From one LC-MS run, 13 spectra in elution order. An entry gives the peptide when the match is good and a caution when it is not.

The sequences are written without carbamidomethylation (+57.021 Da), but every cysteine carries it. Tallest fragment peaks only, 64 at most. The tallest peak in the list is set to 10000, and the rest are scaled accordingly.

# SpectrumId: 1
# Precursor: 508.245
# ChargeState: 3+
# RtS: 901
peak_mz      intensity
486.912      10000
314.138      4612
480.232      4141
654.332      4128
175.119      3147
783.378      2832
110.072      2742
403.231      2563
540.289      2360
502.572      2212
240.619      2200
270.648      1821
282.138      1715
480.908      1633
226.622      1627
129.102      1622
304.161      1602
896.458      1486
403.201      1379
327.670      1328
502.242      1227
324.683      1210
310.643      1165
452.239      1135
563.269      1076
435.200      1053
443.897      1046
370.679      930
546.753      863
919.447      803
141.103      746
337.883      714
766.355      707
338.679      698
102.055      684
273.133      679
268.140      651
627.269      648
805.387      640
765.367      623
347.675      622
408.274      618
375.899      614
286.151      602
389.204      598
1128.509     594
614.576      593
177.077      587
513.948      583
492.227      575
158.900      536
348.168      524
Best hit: ERGHM[Oxidation]LENHVER
Confidence in the match: confident
Modified residues: oxidation on M5; Theoretical neutral mass: 1521.7107 Da; Order not shown by the fragments: E1-R2, G3-H4
Peak annotations: 175.119 -> y1 | 304.161 -> y2 | 403.231 -> y3 | 540.289 -> y4 | 270.648 -> y4 2+ | 654.332 -> y5 | 327.670 -> y5 2+ | 783.378 -> y6 | 896.458 -> y7 | 286.151 -> b2 | 480.232 -> b4 | 240.619 -> b4 2+ | 627.269 -> b5 | 314.138 -> b5 2+ | 370.679 -> b6 2+ | 435.200 -> b7 2+ | 492.227 -> b8 2+ | 765.367 -> y6-H2O | 766.355 -> y6-NH3 | 268.140 -> b2-H2O | 563.269 -> b5-CH4SO | 102.055 -> a1 | 452.239 -> a4 | 486.912 -> p-CH4SO 3+ | 502.242 -> p-H2O 3+ | 502.572 -> p-NH3 3+ | 110.072 -> immonium H

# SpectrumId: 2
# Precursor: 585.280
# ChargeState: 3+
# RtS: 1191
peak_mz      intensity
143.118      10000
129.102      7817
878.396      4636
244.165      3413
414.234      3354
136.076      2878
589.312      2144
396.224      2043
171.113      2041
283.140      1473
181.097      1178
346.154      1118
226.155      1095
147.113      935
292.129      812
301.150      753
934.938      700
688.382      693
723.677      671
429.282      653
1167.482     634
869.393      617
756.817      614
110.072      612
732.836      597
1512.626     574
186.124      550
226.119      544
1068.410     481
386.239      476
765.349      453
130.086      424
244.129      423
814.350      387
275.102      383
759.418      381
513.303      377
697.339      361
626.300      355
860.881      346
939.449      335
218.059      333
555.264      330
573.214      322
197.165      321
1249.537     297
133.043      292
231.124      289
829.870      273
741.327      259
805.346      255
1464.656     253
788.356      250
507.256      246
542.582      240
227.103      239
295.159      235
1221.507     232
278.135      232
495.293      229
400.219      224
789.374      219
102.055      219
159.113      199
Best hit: KHEAFESDLAAHQDR
Confidence in the match: probable
Modified residues: none; Theoretical neutral mass: 1752.8180 Da; Order not shown by the fragments: H2-L9, H12-R15
Peak annotations: 555.264 -> y4 | 278.135 -> y4 2+ | 626.300 -> y5 | 697.339 -> y6 | 542.582 -> y14 3+ | 102.055 -> immonium E | 110.072 -> immonium H

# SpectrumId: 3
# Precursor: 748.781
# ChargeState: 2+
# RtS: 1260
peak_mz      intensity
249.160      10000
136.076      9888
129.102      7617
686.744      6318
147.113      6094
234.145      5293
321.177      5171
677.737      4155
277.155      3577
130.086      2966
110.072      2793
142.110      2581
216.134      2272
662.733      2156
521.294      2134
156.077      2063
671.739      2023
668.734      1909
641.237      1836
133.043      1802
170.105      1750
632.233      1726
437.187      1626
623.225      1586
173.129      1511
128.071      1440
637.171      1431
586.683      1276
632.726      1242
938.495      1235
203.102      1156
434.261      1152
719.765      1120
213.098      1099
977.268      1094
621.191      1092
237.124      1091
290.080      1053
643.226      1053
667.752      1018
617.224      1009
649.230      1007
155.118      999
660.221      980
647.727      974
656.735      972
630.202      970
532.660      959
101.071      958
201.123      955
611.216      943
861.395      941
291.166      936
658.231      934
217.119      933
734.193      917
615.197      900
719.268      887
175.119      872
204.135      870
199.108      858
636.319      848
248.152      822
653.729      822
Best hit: no peptide assigned

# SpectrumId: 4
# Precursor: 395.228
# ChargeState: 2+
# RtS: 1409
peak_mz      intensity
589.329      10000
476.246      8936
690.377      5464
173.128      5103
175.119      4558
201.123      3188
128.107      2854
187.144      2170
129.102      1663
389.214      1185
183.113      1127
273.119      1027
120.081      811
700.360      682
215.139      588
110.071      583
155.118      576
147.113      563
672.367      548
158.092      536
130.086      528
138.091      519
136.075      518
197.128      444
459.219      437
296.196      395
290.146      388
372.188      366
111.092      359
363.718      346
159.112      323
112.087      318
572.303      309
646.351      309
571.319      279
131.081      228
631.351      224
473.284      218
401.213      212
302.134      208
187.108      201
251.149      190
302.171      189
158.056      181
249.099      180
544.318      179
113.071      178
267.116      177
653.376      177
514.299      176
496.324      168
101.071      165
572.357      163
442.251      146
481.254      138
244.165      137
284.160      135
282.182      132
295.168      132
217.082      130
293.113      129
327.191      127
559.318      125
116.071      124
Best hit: VTISVDR
Confidence in the match: possible
Other possibilities: VTLSVDR (possible)
Mass alone cannot separate the I and L versions.
Peak annotations for the leading candidate: 175.119 -> y1 | 290.146 -> y2 | 389.214 -> y3 | 476.246 -> y4 | 589.329 -> y5 | 295.168 -> y5 2+ | 690.377 -> y6 | 201.123 -> b2 | 158.092 -> y1-NH3 | 273.119 -> y2-NH3 | 372.188 -> y3-NH3 | 459.219 -> y4-NH3 | 571.319 -> y5-H2O | 572.303 -> y5-NH3 | 672.367 -> y6-H2O | 183.113 -> b2-H2O | 296.196 -> b3-H2O | 173.128 -> a2 | 159.112 -> int. SV-CO | 187.108 -> int. SV | 187.144 -> int. TI-CO | 197.128 -> int. TI-H2O | 215.139 -> int. TI | 284.160 -> int. TIS-H2O | 302.134 -> int. SVD | 302.171 -> int. TIS | 112.087 -> immonium R-NH3

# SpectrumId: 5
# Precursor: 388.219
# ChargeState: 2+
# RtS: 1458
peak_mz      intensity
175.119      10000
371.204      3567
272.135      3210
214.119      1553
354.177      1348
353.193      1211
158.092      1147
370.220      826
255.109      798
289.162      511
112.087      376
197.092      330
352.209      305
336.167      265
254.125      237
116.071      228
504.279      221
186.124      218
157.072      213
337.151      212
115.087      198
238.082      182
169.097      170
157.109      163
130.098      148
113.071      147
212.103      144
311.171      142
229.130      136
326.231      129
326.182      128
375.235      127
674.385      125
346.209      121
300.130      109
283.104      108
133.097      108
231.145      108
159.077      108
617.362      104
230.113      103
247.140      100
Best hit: TGLELSR
Confidence in the match: likely
Peak annotations: 175.119 -> y1 | 375.235 -> y3 | 504.279 -> y4 | 617.362 -> y5 | 674.385 -> y6 | 159.077 -> b2 | 157.109 -> y1-H2O | 158.092 -> y1-NH3 | 112.087 -> immonium R-NH3

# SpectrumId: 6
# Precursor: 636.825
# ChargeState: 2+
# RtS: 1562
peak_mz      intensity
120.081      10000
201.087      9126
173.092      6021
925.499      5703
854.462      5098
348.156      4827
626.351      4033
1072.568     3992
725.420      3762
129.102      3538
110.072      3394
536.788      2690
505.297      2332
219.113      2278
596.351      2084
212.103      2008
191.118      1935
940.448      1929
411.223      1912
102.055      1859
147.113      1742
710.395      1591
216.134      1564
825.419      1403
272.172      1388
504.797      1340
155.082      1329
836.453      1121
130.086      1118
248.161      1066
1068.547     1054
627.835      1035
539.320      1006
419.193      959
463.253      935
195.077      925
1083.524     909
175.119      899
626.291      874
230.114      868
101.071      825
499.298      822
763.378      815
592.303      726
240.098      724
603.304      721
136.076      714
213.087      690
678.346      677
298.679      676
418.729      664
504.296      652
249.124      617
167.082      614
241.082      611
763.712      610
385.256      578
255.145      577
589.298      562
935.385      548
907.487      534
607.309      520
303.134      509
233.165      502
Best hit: unassigned

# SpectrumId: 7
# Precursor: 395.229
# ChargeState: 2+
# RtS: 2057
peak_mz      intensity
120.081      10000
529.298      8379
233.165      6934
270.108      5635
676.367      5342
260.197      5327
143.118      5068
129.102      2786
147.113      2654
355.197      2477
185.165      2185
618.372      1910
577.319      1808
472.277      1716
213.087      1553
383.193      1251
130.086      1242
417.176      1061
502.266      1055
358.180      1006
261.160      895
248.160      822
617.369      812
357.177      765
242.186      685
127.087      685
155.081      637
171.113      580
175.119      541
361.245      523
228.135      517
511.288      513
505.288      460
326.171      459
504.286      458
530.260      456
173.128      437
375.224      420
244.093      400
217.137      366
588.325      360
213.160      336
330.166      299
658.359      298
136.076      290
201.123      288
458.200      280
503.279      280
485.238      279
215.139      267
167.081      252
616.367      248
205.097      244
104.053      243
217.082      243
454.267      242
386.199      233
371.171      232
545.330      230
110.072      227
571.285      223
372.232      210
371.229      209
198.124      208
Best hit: LFGPDLK
Confidence in the match: probable
Modified residues: none; Theoretical neutral mass: 788.4432 Da; Order not shown by the fragments: none
Peak annotations: 147.113 -> y1 | 260.197 -> y2 | 375.224 -> y3 | 472.277 -> y4 | 529.298 -> y5 | 676.367 -> y6 | 261.160 -> b2 | 530.260 -> b5 | 129.102 -> y1-H2O | 130.086 -> y1-NH3 | 242.186 -> y2-H2O | 454.267 -> y4-H2O | 511.288 -> y5-H2O | 658.359 -> y6-H2O | 233.165 -> a2 | 502.266 -> a5 | 127.087 -> int. GP-CO | 155.081 -> int. GP | 205.097 -> int. FG | 213.087 -> int. PD | 270.108 -> int. GPD | 326.171 -> int. PDL | 383.193 -> int. GPDL | 417.176 -> int. FGPD | 120.081 -> immonium F

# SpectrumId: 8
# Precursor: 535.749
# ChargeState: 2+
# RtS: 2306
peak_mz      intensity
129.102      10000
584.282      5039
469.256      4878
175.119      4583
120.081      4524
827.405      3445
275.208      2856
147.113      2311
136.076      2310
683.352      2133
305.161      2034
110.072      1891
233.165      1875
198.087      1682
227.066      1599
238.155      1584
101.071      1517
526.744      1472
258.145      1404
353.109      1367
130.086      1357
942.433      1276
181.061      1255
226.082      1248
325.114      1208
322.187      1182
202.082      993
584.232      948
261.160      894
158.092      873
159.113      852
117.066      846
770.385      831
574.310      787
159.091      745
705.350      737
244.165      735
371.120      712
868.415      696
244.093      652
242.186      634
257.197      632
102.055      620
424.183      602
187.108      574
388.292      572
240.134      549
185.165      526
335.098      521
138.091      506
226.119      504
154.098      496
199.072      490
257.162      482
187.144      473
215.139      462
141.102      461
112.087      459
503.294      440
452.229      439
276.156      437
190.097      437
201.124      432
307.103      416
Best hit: QDGSVDFFR
Confidence in the match: confident
Modified residues: none; Theoretical neutral mass: 1069.4829 Da; Order not shown by the fragments: none
Peak annotations: 175.119 -> y1 | 322.187 -> y2 | 469.256 -> y3 | 584.282 -> y4 | 683.352 -> y5 | 770.385 -> y6 | 827.405 -> y7 | 942.433 -> y8 | 244.093 -> b2 | 158.092 -> y1-NH3 | 305.161 -> y2-NH3 | 452.229 -> y3-NH3 | 226.082 -> b2-H2O | 227.066 -> b2-NH3 | 371.120 -> b4-NH3 | 584.232 -> b6-H2O | 101.071 -> a1 | 526.744 -> p-H2O 2+ | 159.113 -> int. SV-CO | 187.108 -> int. SV | 112.087 -> immonium R-NH3 | 120.081 -> immonium F

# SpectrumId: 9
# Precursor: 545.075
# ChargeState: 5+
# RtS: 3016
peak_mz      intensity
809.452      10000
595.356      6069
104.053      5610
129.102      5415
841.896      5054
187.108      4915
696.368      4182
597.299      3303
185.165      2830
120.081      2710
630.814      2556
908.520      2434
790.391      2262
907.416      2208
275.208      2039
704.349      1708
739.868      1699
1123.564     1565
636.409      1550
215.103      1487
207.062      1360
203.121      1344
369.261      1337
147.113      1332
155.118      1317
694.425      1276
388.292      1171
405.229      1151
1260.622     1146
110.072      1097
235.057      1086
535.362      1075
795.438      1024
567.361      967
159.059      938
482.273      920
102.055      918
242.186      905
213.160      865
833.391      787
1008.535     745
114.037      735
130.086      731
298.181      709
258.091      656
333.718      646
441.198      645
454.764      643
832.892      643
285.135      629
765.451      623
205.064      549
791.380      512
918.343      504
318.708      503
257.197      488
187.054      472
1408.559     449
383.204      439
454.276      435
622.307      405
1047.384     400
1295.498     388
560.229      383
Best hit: no confident match

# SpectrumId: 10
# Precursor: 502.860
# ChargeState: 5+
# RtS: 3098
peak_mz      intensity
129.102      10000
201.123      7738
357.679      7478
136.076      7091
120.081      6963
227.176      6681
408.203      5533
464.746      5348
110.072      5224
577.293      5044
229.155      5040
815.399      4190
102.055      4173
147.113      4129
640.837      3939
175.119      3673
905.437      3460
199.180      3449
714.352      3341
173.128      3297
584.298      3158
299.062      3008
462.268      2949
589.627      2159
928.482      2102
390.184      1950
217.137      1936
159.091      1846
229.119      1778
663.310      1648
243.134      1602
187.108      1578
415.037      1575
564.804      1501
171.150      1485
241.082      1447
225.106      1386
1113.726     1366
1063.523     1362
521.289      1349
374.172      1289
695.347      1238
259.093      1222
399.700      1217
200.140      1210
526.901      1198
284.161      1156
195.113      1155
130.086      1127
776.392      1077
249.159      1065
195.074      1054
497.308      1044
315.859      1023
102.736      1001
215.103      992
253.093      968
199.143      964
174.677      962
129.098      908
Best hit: KMLEEIM[Oxidation]KYEASILTHDSSIR
Confidence in the match: possible
Other possibilities: KM[Oxidation]LEEIMKYEASILTHDSSIR (unlikely)
Same sequence; the site is what is uncertain.
Peak annotations for the leading candidate: 175.119 -> y1 | 462.268 -> y4 | 577.293 -> y5 | 714.352 -> y6 | 357.679 -> y6 2+ | 815.399 -> y7 | 408.203 -> y7 2+ | 928.482 -> y8 | 464.746 -> y8 2+ | 521.289 -> y9 2+ | 564.804 -> y10 2+ | 589.627 -> y15 3+ | 374.172 -> int. MLE | 102.055 -> immonium E | 110.072 -> immonium H | 136.076 -> immonium Y

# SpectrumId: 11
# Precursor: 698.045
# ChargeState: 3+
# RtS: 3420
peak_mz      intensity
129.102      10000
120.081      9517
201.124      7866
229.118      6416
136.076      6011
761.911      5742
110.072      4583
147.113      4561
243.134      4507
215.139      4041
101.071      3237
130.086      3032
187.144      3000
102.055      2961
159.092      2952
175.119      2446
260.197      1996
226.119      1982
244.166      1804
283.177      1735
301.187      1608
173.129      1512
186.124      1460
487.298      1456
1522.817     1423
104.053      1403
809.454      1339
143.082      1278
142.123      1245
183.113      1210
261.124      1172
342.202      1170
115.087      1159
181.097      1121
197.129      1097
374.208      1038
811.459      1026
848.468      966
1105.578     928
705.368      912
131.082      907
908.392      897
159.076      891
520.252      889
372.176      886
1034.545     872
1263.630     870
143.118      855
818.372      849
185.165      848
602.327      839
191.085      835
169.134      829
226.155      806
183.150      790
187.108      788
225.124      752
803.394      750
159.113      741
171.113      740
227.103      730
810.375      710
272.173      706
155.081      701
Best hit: not identified

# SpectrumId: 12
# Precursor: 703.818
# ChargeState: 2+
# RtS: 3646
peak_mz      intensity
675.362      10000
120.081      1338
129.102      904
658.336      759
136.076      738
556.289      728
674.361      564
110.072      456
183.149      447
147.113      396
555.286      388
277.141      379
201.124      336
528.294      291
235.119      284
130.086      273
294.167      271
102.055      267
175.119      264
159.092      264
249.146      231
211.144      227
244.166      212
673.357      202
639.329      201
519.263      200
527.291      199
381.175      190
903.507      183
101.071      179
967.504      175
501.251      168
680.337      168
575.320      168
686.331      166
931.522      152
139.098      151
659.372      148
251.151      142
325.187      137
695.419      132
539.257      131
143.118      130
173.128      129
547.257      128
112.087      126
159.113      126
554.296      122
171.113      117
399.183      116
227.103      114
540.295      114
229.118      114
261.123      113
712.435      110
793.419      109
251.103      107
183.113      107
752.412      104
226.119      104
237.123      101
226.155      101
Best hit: no reliable match

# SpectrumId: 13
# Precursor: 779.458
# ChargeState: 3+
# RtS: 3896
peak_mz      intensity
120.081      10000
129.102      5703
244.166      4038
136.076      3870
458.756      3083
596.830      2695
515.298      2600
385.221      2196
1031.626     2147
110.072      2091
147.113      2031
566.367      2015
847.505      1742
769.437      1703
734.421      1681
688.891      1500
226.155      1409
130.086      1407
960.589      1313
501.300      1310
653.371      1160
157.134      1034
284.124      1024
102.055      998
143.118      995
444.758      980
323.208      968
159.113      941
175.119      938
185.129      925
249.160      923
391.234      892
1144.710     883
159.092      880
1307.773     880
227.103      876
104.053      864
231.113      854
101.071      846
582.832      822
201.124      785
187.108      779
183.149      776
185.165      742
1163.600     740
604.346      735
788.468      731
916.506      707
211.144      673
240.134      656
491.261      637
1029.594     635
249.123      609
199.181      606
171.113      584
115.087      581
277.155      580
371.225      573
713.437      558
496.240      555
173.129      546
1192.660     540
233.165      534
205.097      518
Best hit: FGTKVVHFIYIAILSQKFPK
Confidence in the match: confident
Modified residues: none; Theoretical neutral mass: 2335.3456 Da; Order not shown by the fragments: F1-G2, T3-H7, S15-K17
Peak annotations: 147.113 -> y1 | 244.166 -> y2 | 391.234 -> y3 | 734.421 -> y6 | 847.505 -> y7 | 960.589 -> y8 | 1031.626 -> y9 | 1144.710 -> y10 | 1307.773 -> y11 | 205.097 -> b2 | 769.437 -> b7 | 385.221 -> b7 2+ | 916.506 -> b8 | 458.756 -> b8 2+ | 1029.594 -> b9 | 515.298 -> b9 2+ | 1192.660 -> b10 | 596.830 -> b10 2+ | 653.371 -> b11 2+ | 688.891 -> b12 2+ | 129.102 -> y1-H2O | 130.086 -> y1-NH3 | 226.155 -> y2-H2O | 157.134 -> int. IA-CO | 173.129 -> int. LS-CO | 185.129 -> int. IA | 201.124 -> int. LS | 249.160 -> int. IY-CO | 277.155 -> int. IY | 491.261 -> int. SQKF | 101.071 -> immonium Q | 110.072 -> immonium H | 120.081 -> immonium F | 136.076 -> immonium Y

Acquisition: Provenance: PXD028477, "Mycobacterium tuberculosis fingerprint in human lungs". The study covers Homo sapiens and Mycobacterium tuberculosis H37Rv. The peptides result from digestion with trypsin. Which instrument? Q Exactive HF-X.